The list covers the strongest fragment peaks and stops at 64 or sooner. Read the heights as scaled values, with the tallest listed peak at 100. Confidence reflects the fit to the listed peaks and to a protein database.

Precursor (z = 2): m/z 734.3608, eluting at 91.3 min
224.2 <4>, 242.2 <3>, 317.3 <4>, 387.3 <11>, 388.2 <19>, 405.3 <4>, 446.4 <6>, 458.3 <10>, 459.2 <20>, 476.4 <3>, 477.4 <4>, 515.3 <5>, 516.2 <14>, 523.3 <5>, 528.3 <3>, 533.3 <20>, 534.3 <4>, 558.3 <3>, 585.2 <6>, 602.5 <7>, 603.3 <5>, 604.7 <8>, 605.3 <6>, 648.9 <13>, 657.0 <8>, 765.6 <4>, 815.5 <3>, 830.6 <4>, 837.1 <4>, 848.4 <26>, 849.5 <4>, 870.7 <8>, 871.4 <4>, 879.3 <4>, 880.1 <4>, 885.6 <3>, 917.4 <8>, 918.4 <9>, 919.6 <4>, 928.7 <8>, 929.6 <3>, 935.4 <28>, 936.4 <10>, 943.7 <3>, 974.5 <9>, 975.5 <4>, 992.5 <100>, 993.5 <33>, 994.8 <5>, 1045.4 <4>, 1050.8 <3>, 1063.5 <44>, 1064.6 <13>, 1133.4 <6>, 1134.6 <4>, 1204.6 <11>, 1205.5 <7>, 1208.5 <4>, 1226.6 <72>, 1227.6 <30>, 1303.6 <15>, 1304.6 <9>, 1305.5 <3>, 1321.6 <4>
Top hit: QIYAGSEWSEAVK (near certain)
Modified residues: none | Formula: C66H98N16O22 | Backbone bonds with an ion: 6 of 12 | Protein match: phosphoribosylaminoimidazolesuccinocarboxamide synthase (Bd3007, Q6MIY7) | Position in protein: 253-265 | Organism: Bdellovibrio bacteriovorus | Precursor neutral mass: 1466.707 Da
Peak annotations: 992.5 y9, 1226.6 y11, 1063.5 y10, 993.5 y9 iso1, 1227.6 y11 iso1, 935.4 y8 or b8, 848.4 y7, 533.3 y5 or b5, 459.2 b4-NH3, 388.2 b3-NH3, 1303.6 b12-H2O, 516.2 b5-NH3, 1064.6 y10 iso1, 1204.6 b11-H2O, 387.3 b3-H2O, 458.3 b4-H2O, 918.4 b8-NH3 or y8-NH3, 974.5 y9-H2O, 446.4 y4, 1133.4 b10-H2O, 405.3 b3, 224.2 b2-H2O, 317.3 y3, 849.5 y7 iso1, 1045.4 y10-H2O, 1208.5 y11-H2O, 476.4 b4, 242.2 b2

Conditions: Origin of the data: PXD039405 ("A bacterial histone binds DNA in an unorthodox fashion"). Digestion of the proteins employed trypsin. Fragmented by CID. Low-resolution MS/MS; allow 0.5 m/z on fragment masses.